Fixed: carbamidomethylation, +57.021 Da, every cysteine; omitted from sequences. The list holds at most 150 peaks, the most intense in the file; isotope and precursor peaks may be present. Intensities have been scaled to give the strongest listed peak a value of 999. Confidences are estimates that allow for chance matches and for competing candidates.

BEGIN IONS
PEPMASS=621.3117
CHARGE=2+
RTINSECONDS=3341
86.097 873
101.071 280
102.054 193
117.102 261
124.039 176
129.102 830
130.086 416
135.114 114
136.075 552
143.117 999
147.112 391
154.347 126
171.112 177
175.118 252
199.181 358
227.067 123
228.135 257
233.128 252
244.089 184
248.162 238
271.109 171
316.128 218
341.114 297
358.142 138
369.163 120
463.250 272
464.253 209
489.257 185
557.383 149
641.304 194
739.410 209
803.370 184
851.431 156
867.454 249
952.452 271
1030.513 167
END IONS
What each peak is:
  147.11 y1 +K
  248.16 y2 +T
  463.25 y4 +SQ
  739.41 y6 +YL
  867.45 y7 +Q
  1030.51 y8 +Y
  129.10 y1-18
  130.09 y1-17
  358.14 b3-17
  86.10 L/I immonium
  101.07 Q immonium
  136.08 Y immonium
Top hit: NPYQYLSQTK
Reliability: 0.99
Other possibilities: none
Mods: none
Chemical formula: C56H84N14O18
Species: Streptococcus pneumoniae
Observed mass: 1240.609 Da

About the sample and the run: Species in the dataset: Streptococcus pneumoniae TIGR4 and Streptococcus pneumoniae D39. Filtered lysates separated on Superdex 75 SEC; fractions 4-5 concentrated (10 kDa cutoff), run on 12% SDS-PAGE, Coomassie-stained bands excised and trypsin-digested; LC-MS/MS on Q Exactive HF. The proteins underwent trypsin digestion. Tandem mass spectra were obtained on Q Exactive HF.